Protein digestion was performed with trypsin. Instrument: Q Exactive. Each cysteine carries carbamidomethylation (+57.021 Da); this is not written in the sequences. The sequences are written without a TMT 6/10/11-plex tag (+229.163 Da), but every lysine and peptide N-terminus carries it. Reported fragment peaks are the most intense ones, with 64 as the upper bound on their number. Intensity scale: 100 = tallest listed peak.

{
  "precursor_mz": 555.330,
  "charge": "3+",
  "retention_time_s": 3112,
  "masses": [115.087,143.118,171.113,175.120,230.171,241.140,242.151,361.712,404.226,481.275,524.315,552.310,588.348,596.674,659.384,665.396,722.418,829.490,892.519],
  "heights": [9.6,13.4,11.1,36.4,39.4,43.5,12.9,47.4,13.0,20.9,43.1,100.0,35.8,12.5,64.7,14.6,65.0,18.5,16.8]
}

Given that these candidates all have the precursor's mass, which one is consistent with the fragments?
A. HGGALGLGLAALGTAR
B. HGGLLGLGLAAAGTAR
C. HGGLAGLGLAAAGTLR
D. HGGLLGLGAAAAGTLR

Candidate A: HGGALGLGLAALGTAR.

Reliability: 0.99
Interpreted peaks:
143.118  int LG-CO
171.113  int LG
175.120  y1
230.171  whole tag
241.140  b3^2
242.151  int GAL
361.712  b6^2
404.226  y4
481.275  b3
524.315  a4
552.310  b4
588.348  y6
659.384  y7
665.396  b5
722.418  b6
829.490  y9
892.519  b8